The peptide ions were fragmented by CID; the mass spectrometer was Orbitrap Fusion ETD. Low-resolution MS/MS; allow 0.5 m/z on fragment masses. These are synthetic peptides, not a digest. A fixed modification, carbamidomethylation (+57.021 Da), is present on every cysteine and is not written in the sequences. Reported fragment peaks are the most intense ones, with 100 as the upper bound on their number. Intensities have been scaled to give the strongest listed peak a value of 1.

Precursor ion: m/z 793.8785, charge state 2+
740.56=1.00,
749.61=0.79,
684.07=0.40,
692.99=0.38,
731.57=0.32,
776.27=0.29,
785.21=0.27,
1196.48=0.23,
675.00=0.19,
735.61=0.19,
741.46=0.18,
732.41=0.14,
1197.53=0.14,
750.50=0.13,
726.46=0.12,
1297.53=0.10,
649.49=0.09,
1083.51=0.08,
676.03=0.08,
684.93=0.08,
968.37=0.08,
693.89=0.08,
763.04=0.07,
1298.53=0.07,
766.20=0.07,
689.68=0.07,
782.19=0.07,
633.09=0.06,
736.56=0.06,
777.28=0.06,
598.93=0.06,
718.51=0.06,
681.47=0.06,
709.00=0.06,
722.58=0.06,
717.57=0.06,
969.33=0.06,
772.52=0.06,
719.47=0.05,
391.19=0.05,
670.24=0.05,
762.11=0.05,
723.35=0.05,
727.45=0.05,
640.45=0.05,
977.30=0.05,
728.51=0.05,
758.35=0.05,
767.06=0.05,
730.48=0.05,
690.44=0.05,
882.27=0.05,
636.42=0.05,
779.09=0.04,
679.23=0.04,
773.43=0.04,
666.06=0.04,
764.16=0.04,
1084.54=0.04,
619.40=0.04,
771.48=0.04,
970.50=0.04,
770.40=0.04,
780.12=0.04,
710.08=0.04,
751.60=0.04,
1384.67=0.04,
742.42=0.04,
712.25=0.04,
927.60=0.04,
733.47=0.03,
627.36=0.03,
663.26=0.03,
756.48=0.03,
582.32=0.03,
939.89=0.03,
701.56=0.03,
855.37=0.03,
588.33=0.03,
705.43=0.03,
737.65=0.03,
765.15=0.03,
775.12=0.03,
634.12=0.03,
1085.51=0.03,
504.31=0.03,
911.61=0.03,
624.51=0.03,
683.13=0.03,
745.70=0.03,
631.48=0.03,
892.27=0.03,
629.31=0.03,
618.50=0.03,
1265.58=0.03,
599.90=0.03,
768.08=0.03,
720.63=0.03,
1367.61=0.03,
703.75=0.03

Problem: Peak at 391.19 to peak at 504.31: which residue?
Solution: The gap equals 113.12 and corresponds to leucine or isoleucine (L/I), which has a residue mass of 113.08.

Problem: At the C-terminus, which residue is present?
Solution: A = alanine.

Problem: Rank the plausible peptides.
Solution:
1. GNHLCGSELDITSLA (confidence 99%)

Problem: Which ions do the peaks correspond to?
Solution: [(740.56, "b14-H2O²⁺"), (749.61, "b14²⁺"), (692.99, "b13²⁺"), (1196.48, "b11"), (732.41, "y7"), (1197.53, "b11 13C"), (726.46, "b7"), (1297.53, "b12"), (649.49, "b12²⁺"), (1083.51, "b10"), (968.37, "b9"), (1298.53, "b12 13C"), (969.33, "b9 13C"), (391.19, "y4"), (727.45, "b7 13C"), (1084.54, "b10 13C"), (619.40, "y6"), (1384.67, "b13"), (733.47, "y7 13C"), (855.37, "b8"), (504.31, "y5"), (1367.61, "b13-NH3")]

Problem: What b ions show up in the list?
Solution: b7, b8, b9, b10, b11, b12, b13 and b14.

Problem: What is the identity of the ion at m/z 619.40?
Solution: m/z 619.40 is assigned as y6, that is, the last 6 residues (DITSLA), charge 1+.

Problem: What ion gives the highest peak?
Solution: m/z 740.56: b14-H2O²⁺, the first 14 residues (GNHLCGSELDITSL), charge 2+ after loss of water.

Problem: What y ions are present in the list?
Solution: y4, y5, y6 and y7.